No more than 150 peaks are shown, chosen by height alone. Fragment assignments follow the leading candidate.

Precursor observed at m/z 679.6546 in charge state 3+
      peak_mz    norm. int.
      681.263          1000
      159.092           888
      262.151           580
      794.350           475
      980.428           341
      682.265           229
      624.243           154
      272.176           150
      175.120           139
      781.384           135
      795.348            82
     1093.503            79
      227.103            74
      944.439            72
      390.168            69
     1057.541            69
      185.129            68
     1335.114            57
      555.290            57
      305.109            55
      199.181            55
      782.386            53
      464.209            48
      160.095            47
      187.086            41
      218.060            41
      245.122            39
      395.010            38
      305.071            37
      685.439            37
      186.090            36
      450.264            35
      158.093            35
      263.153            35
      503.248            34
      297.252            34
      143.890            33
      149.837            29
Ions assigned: y(1) (175.120), y(2) (262.151), y(4) (464.209), y(5) (624.243), y(6) (681.263), y(7) (794.350), y(8) (980.428), y(9) (1093.503), b(2) (185.129), b(6) (555.290), b(8) (781.384), b(9) (944.439), b(10) (1057.541), y(1)-NH3 (158.093), y(2)-NH3 (245.122), int. GC[+57.0215] (218.060), int. PE (227.103), int. PEY (390.168), int. PEYL (503.248), imm. W (159.092), imm. W isotope (160.095), y(2) isotope (263.153), y(6) isotope (682.265), b(8) isotope (782.386), y(7) isotope (795.348)
Peptide matches:
  LAAGQNPEYLWIGC[+57.0215]SDSR, 99%
Elemental formula: C88H133N25O29S
Precursor error: -0.1 ppm
Explained intensity: 88%
Backbone bonds with an ion: 11 of 17
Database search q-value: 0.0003
Protein match: Carbonic anhydrase (cas2, C1L336)
Species: Sordaria macrospora
Residues the ladder does not order: L1-A2, A3-N6, P7-E8, S15-D16

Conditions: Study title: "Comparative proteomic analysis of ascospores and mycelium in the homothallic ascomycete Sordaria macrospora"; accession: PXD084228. organism=Sordaria macrospora. Experimental condition: genotype: wild type; medium: SWG medium. The sample was digested using trypsin. Tandem mass spectra were obtained on Q Exactive HF by means of HCD fragmentation.